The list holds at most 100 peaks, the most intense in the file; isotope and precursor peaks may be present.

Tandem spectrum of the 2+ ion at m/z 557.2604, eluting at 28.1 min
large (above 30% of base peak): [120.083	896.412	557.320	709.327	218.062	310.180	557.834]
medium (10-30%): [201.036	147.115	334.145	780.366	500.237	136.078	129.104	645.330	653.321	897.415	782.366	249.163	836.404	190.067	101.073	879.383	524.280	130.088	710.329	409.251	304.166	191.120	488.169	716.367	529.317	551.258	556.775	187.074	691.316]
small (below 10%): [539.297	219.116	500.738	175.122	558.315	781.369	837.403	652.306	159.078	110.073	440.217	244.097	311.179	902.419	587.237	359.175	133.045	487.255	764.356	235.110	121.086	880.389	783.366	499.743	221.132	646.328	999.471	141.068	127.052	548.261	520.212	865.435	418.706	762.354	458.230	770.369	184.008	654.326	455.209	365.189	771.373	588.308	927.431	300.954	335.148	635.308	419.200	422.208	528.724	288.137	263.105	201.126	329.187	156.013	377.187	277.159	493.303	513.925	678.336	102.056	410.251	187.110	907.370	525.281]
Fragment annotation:
y1 +K: 147.115
y3 +M(ox)A: 365.189
y5 +GE: 551.258
y6 +T: 652.306
y7 +G: 709.327
y8 +A: 780.366
y9 +F: 927.431
b2 +AD: 187.074
b3 +F: 334.145
y1-H2O: 129.104
y1-NH3: 130.088
y2-NH3: 201.126
y5-CH4SO: 487.255
y6-CH4SO: 588.308
y7-CH4SO: 645.330
y7-H2O: 691.316
y8-CH4SO: 716.367
y8-H2O: 762.354
a2: 159.078
int(FAGT): 377.187
imm. E: 102.056
imm. F: 120.083
imm. F isotope: 121.086
b3 isotope: 335.148
y7-CH4SO isotope: 646.328
y7 isotope: 710.329
y8 isotope: 781.369
Potential peptides:
  ADFAGTGEM(ox)AK, 0.90
Chemical formula: C46H72N12O18S; Monoisotopic mass: 1112.4808 Da; Explained intensity: 34%; Bond coverage: 7 of 10; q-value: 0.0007; From protein: 3-oxoacyl-ACP reductase (RAK27_14920, A0AAW9JWG1); Residues: 198-208; Observed mass: 1112.506 Da
Apparently also in the isolation window: GC(cam)NEEDVYK, charge 2, m/z 557.24; its peaks: b2 218.062, y2 310.180, y3 409.251, y4 524.280, y5 653.321, y6 782.366, y7 896.412

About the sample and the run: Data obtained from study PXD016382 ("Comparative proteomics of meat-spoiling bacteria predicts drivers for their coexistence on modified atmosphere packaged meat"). Experimental condition: material: bacterial cells; medium: meat simulation medium; time: exponential growth phase. Proteolysis: trypsin. The instrument was Q Exactive HF-X, and the fragmentation method was HCD.